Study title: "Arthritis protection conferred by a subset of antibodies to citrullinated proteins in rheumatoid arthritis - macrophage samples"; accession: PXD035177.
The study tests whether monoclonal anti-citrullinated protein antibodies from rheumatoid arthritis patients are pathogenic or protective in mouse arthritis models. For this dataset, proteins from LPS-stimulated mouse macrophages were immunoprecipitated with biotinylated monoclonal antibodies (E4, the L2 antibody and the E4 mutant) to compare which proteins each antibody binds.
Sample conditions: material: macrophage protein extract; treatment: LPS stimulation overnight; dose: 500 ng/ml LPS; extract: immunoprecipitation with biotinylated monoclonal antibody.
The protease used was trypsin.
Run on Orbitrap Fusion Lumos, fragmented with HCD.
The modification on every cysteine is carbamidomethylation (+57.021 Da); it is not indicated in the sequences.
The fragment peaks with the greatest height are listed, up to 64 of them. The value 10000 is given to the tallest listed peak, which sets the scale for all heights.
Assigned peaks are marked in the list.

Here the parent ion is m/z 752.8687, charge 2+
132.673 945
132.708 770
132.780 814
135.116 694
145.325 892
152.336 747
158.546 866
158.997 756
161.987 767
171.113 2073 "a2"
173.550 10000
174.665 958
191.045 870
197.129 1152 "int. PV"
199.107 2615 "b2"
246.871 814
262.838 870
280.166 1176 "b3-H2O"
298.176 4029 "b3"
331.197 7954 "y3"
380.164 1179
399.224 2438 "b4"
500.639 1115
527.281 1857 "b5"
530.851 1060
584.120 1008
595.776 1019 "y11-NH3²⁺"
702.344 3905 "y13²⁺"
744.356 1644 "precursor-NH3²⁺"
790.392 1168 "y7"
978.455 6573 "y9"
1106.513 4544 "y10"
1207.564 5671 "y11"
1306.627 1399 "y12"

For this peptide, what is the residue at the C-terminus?
Lysine, i.e. K.

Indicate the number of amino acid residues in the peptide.
The peptide has 14 residues.

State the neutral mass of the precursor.
Using (m/z − 1.00728) × 2, the mass is 1503.723 Da.

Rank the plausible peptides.
TPVTQGMETTQPSK
Probability: 99%

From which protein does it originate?
Ig lambda-1 chain C region (P01843), residues 46 to 59 (shared; other genes: 4).

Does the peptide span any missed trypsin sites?
The peptide contains none.

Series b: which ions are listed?
b2, b3, b4 and b5.